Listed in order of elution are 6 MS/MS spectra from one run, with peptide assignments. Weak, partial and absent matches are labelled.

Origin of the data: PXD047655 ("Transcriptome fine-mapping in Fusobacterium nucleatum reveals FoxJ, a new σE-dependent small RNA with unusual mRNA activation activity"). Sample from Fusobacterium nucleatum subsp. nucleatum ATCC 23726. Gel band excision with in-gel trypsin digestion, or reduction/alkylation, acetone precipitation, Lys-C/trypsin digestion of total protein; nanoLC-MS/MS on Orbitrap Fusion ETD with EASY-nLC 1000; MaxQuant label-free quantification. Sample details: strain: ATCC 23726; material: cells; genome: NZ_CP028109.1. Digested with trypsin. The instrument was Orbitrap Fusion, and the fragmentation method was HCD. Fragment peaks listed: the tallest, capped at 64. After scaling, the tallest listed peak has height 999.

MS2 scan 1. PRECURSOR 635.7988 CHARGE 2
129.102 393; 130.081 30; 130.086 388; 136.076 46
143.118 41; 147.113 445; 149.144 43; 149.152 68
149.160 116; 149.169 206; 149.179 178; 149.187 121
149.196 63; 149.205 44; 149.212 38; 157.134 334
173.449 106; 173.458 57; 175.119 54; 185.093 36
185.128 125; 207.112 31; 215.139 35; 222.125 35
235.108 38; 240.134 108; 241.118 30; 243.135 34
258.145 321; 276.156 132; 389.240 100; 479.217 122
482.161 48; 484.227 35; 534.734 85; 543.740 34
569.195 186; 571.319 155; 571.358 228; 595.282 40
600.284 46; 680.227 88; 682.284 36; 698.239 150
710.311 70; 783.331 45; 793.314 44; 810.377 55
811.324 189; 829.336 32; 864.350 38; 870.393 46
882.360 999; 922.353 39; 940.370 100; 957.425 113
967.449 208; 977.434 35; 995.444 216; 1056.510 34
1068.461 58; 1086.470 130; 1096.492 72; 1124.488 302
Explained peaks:
b8 882.360
y1 147.113
y1-H2O 129.102
y1-NH3 130.086
a2 157.134
y2-H2O 258.145
b10 1124.488
b9 995.444
a9 967.449
y2 276.156
y9 1086.470
b2 185.128
y8^2 479.217
y8 957.425
y3 389.240
y9-H2O^2 534.734
a10 1096.492
b6 710.311
y9-H2O 1068.461
int. H[Carbamidomethyl]DGD 482.161
y10^2 600.284
y7 870.393
b5 595.282
b8-H2O 864.350
b9-H2O 977.434
int. LE-CO 215.139
y9^2 543.740
int. LE 243.135
Candidate sequences:
* ALESH[Carbamidomethyl]DGDIEK (moderate, 75%)
* none of these (very weak, 25%)

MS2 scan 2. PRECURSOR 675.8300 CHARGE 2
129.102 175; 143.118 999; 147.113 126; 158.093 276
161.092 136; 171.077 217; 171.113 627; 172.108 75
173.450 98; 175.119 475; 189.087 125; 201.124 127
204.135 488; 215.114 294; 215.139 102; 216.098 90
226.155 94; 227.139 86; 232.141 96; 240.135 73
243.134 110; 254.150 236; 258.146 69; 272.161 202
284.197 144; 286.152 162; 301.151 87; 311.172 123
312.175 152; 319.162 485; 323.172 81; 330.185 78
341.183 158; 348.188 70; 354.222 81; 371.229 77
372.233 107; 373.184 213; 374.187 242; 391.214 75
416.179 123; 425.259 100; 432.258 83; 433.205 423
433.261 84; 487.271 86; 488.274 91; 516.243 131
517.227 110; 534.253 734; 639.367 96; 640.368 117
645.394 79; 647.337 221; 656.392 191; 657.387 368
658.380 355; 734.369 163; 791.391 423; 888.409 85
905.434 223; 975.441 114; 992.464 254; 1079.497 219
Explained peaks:
a2 143.118
y5 534.253
b2 171.113
y2 204.135
y3 319.162
y4 433.205
y8 791.391
y10 992.464
b3-H2O 254.150
y9 905.434
y6 647.337
y11 1079.497
int. TS-H2O 171.077
b3 272.161
y1-H2O 129.102
y7 734.369
b4-H2O 341.183
int. TS-CO 161.092
y5-H2O 516.243
int. SI 201.124
y1 147.113
int. TS 189.087
y4-NH3 416.179
y10-NH3 975.441
y5-NH3 517.227
int. LT 215.139
int. TN 216.098
y3-H2O 301.151
y9-NH3 888.409
int. GSI-H2O 240.135
int. GSI 258.146
Candidate sequences:
* GLTSSNGSITNN[Deamidated]GK (very strong, 99%)
PTMs: deamidation on N12
Mass error: +2.3 ppm
Explained intensity: 61%
Cleavages seen: 12 of 13

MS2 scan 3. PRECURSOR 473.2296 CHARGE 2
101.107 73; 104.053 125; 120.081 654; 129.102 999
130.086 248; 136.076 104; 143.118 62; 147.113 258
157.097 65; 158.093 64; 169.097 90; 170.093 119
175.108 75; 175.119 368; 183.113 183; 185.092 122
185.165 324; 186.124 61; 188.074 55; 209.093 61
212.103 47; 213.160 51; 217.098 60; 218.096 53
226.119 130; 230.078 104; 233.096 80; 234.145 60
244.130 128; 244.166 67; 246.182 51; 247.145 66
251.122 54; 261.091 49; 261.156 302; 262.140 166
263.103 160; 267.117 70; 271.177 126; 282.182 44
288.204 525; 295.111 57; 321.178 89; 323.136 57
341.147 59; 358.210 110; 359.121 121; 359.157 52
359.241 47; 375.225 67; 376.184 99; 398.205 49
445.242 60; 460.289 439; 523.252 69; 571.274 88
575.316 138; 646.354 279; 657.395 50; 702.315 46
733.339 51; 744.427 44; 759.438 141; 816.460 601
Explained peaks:
y1-H2O 129.102
imm(F) 120.081
y1 147.113
y1-NH3 130.086
y2 262.140
y2-H2O 244.130
imm(M) 104.053
imm(Y) 136.076
y3 376.184
a1 101.107
y4 523.252
y3-NH3 359.157
Candidate sequences:
* KYMFNN[Deamidated]K (moderate, 75%)
* KYMFN[Deamidated]NK (very weak, 25%)

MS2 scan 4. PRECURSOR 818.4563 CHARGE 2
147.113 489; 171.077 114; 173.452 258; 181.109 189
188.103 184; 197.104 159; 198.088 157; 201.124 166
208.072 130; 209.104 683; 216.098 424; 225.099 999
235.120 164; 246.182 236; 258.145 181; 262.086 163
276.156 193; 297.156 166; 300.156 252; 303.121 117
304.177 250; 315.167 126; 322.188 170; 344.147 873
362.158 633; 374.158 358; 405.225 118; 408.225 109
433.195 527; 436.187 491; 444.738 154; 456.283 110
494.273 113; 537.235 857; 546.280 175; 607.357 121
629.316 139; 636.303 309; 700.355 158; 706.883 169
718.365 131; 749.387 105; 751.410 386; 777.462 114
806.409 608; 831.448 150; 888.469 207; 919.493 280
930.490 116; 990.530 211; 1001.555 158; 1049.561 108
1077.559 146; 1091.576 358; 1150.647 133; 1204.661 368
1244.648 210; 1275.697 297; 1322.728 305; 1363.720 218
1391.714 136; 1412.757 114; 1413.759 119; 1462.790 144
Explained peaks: no assignments
Candidate sequences: no peptide assigned

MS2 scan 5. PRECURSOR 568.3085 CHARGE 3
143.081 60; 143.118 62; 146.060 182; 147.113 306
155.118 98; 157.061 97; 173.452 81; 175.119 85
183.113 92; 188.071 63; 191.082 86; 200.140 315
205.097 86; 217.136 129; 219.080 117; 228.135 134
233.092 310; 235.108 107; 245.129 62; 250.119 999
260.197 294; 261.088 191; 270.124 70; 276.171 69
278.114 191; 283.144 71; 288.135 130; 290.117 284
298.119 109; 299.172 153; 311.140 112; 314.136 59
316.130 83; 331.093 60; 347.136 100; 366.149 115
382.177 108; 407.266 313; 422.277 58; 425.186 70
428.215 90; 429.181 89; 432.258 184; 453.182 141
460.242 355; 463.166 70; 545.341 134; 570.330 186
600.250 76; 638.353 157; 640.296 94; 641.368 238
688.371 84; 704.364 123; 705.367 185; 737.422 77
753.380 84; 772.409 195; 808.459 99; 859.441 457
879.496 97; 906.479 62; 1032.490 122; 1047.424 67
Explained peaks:
y1 147.113
y5 638.353
y7 808.459
y8 879.496
b7 640.296
b5 428.215
b8 753.380
y6 737.422
y3 422.277
Candidate sequences:
* SGTVT[Dehydrated]PDIAAAVSEFKK (very weak, 10%)
* SGT[Dehydrated]VTPDIAAAVSEFKK (very weak, 10%)
* SGTVTPD[Dehydrated]IAAAVSEFKK (very weak, 10%)
* S[Dehydrated]GTVTPDIAAAVSEFKK (very weak, 5%)
* none of these (moderate, 65%)

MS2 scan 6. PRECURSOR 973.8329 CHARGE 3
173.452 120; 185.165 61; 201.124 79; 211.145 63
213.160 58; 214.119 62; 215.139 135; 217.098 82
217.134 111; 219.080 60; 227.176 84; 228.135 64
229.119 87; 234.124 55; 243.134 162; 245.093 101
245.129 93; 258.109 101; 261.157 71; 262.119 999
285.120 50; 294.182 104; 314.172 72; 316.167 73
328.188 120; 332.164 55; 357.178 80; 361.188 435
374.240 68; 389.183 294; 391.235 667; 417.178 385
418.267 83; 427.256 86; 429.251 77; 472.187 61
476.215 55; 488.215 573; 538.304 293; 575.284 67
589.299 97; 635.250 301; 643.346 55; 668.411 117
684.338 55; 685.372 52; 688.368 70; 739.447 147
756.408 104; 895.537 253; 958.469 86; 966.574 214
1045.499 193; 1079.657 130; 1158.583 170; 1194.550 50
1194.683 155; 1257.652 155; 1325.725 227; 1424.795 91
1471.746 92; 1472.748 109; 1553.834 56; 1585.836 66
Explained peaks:
b5-NH3 488.215
b4-NH3 417.178
b6-NH3 635.250
y9 895.537
y13 1325.725
y10 966.574
y12 1194.683
y7 739.447
y11 1079.657
y6 668.411
y14 1424.795
y4 418.267
int. VQE 357.178
y4-NH3^2 201.124
int. AGV 228.135
y15 1553.834
int. AM[Oxidation]L 332.164
Candidate sequences:
* QTGFAM[Oxidation]LATNSVQEVMDLAGVAHLSALK via the M+1 peak (strong, 85%)
* none of these (very weak, 15%)
PTMs: oxidation on M6
Explained intensity: 32%
Cleavages seen: 10 of 27